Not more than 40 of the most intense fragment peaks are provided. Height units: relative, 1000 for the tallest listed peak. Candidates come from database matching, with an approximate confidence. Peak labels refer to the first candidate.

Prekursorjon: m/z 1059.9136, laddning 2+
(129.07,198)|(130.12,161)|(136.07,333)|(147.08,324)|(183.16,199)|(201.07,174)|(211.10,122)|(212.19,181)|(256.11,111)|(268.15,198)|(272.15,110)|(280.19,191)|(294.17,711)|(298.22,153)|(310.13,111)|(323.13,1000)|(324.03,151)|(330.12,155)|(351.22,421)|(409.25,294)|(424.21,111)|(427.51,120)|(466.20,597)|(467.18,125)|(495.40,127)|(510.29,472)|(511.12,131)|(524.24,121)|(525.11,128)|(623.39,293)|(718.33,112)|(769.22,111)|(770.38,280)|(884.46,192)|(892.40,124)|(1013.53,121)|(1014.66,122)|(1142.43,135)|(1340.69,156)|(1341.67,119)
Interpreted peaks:
147.08: y1 +K
294.17: y2 +F
409.25: y3 +D
510.29: y4 +T
623.39: y5 +L
770.38: y6 +F
884.46: y7 +N
1013.53: y8 +E
1142.43: y9 +E
467.18: b4
129.07: y1-H2O
1340.69: y11-H3PO4
211.10: b2-H2O
298.22: b3-H3PO4
201.07: a2
511.12: y4 isotope
1341.67: y11-H3PO4 isotope
Assignment: EVS(ph)ADVS(ph)EEENFLTDFK, secure, 99%
Mods: phosphorylation on S3 and phosphorylation on S7
Elemental formula: C85H129N19O40P2
Calculated mass: 2117.8119 Da
Error: +0.3 ppm
Bond coverage: 10 of 16
Protein match: Receptor-type tyrosine-protein phosphatase zeta (Ptprz1, B9EKR1)
Protein positions: 570-586
Taxon: Mus musculus
Precursor neutral mass: 2117.813 Da
Stretches of unproven order: E1-A4, D5-E8

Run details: Derived from Mus musculus. Measured on Orbitrap Fusion Lumos. Low-resolution MS/MS; allow 0.5 m/z on fragment masses.